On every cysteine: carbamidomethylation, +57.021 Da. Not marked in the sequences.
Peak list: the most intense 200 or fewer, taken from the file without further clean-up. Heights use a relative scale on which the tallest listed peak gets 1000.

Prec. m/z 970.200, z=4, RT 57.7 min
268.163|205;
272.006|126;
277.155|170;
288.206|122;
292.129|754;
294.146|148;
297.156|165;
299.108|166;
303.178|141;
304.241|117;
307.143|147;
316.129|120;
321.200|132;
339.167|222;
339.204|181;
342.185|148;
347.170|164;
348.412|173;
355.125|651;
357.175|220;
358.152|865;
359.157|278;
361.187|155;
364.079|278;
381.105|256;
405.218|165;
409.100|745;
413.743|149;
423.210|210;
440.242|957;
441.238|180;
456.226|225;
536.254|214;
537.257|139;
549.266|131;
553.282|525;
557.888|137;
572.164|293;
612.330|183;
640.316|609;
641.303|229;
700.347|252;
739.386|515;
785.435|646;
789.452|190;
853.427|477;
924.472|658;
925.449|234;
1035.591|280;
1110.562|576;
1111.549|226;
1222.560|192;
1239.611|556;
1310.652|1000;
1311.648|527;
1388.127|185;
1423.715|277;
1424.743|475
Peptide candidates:
* NGWEPPMLNFMGATMEQDLYQLAESVANVAEHQR via the M+1 peak: tentative
* NGWEPPMLN(+0.98)FMGATMEQDLYQLAESVANVAEHQR: speculative
* NGWEPPMLNFMGATMEQ(+0.98)DLYQLAESVANVAEHQR: speculative
* NGWEPPMLNFMGATMEQDLYQ(+0.98)LAESVANVAEHQR: speculative
Organism: Homo sapiens
Annotation (best match):
277.155,internal LY
292.129,internal YQ
303.178,y_2
316.129,internal WE
342.185,internal PML
357.175,internal QDL
358.152,b_3
359.157,b_3 isotope
361.187,y_6-H2O^2+
423.210,y_3-NH3
440.242,y_3
456.226,internal PMLN
553.282,internal PPMLN
640.316,y_5
700.347,internal PPMLNF
739.386,y_6
853.427,y_7
924.472,y_8
1110.562,y_10
1239.611,y_11
1310.652,y_12
1311.648,y_12 isotope
1423.715,y_13

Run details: The sample originates from Homo sapiens. The sample: material: urinary exosomes. The proteins underwent trypsin digestion. Tandem mass spectra were obtained by HCD.